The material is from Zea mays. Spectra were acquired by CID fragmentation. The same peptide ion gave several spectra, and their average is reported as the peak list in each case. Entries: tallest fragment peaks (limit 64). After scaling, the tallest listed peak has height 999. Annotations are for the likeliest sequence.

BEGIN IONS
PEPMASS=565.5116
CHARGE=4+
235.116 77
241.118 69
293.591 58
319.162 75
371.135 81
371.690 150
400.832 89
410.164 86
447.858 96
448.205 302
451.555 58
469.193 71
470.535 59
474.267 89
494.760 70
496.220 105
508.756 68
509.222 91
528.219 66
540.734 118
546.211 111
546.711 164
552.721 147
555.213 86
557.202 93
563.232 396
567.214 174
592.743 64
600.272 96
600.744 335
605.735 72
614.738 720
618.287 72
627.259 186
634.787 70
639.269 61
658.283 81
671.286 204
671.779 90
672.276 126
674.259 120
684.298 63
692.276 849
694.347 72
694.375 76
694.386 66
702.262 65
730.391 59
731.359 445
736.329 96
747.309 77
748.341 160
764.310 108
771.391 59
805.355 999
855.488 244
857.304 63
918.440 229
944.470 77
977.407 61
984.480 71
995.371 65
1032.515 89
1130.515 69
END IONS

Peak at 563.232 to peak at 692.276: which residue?
The interval measures 129.044 and matches glutamate (E), residue mass 129.043.

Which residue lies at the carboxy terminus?
R, that is, arginine.

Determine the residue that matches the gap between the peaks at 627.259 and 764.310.
The distance between the peaks is 137.051, which fits the residue mass of histidine (H), 137.059.

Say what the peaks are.
* 319.16 = y3
* 448.21 = y4
* 563.23 = y5
* 692.28 = y6
* 805.36 = y7
* 918.44 = y8
* 748.34 = y13++
* 235.12 = b2
* 496.22 = b4
* 627.26 = b5
* 764.31 = b6
* 546.21 = b9++
* 614.74 = b10++
* 410.16 = b10+++
* 671.29 = b11++
* 447.86 = b11+++
* 674.26 = y6-H2O
* 605.74 = b10-H2O++
* 736.33 = a6
* 671.78 = b11++ isotope
* 672.28 = b11++ 2nd isotope

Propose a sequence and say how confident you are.
PHNFMHPDDHLILEDESGR
Est. probability: 99%

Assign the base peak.
At m/z 805.355 the ion is y7, which denotes the last 7 residues (LEDESGR), charge 1+.

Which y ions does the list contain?
y3, y4, y5, y6, y7, y8 and y13.

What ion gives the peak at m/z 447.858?
The identity of the m/z 447.858 peak is b11+++: the first 11 residues (PHNFMHPDDHL), charge 3+.